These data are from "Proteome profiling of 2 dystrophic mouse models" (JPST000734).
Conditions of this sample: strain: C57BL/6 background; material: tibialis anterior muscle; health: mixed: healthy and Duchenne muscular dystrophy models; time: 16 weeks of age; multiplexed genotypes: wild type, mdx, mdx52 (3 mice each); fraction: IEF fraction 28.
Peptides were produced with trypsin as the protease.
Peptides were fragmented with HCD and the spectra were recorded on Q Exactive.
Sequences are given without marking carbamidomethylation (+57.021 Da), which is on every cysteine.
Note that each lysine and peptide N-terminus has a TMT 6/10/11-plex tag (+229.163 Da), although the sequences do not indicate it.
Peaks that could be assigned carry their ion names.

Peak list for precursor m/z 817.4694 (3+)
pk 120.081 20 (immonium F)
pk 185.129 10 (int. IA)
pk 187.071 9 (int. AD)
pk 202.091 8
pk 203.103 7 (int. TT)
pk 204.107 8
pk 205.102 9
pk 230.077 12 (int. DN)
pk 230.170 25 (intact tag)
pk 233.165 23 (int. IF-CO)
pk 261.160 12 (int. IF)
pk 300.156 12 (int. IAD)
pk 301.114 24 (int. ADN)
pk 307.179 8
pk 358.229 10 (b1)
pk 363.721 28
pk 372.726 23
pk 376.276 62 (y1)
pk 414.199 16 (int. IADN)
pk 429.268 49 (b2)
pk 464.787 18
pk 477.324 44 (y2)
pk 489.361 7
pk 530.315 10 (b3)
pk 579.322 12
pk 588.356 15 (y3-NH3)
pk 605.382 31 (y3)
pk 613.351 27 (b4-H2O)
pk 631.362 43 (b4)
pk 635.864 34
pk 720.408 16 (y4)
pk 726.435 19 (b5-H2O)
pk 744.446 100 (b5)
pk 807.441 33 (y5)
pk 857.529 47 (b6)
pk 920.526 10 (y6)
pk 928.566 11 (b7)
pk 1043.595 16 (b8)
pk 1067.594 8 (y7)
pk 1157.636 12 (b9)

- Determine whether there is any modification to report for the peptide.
  No, none to report.

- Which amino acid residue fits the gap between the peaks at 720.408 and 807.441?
  Difference 87.033, in line with serine (S) (residue mass 87.032).

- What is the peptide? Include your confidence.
  QATTIIADNIIFLSDQTK (prob. 99%)

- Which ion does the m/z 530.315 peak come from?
  m/z 530.315 corresponds to b3, i.e. the first 3 residues (QAT), charge 1+.

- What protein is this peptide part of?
  Single-stranded DNA-binding protein (Ssbp1, Q8R2K3), residues 128 to 145.

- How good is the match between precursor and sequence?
  The m/z calculates to 817.4684, so the error is +1.2 ppm.

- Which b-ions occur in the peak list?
  b1, b2, b3, b4, b5, b6, b7, b8 and b9.